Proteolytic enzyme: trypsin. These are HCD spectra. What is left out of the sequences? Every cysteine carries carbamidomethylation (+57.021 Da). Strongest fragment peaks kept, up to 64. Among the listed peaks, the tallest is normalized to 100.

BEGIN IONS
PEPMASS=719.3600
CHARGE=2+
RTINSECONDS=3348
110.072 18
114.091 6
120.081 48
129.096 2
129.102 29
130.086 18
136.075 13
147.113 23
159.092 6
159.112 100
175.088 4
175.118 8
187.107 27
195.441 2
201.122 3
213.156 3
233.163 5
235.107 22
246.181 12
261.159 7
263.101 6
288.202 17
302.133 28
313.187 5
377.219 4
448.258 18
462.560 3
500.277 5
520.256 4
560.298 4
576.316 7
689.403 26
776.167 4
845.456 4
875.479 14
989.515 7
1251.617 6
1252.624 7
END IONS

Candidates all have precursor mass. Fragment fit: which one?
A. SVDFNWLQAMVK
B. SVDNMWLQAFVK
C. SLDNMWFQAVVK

(A)

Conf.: 99%
Marked peaks:
  120.081 imm F
  129.102 y1-H2O
  130.086 y1-NH3
  147.113 y1
  159.092 imm W
  159.112 a2
  187.107 b2
  235.107 int DF-CO
  246.181 y2
  263.101 int DF
  302.133 b3
  313.187 int LQA
  377.219 y3
  448.258 y4
  576.316 y5
  689.403 y6
  875.479 y7
  989.515 y8
  1251.617 y10
  1252.624 y10+i